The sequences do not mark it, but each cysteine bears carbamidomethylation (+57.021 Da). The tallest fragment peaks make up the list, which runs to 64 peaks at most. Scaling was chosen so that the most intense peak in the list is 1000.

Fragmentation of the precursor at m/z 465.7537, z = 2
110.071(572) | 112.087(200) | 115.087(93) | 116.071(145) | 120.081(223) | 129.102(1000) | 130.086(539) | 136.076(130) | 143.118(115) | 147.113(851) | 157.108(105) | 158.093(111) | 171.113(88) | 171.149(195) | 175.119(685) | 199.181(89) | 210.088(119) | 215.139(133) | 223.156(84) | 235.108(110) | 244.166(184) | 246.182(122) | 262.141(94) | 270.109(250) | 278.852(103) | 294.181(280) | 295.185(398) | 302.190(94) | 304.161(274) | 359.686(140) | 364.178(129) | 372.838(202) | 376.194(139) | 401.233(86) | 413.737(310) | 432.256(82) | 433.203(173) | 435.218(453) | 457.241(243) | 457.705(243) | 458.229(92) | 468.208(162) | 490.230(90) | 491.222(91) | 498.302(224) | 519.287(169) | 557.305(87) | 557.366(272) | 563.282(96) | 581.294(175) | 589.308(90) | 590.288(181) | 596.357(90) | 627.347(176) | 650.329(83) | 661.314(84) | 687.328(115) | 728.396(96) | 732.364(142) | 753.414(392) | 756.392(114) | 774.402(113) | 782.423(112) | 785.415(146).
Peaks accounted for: [(175.12, "y1 +R"), (304.16, "y2 +E"), (433.20, "y3 +E"), (661.31, "y5 +ID"), (774.40, "y6 +I"), (498.30, "b4"), (627.35, "b5 +E"), (756.39, "b6 +E"), (157.11, "y1-H2O"), (158.09, "y1-NH3"), (728.40, "a6"), (457.24, "precursor-NH3++"), (112.09, "Imm-R-NH3")]
Suggested sequence: RIIDEER
ID confidence: firm
Not ruled out: none in contention
Theoretical neutral mass: 929.4930 Da
Mass error: -0.2 ppm
Share of listed intensity explained: 20%
Bond coverage: 5 of 6
Residues the ladder does not order: I3-D4

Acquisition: Peptides were generated by digestion with trypsin. MS2 spectra: HCD, acquired on Orbitrap Exploris 480.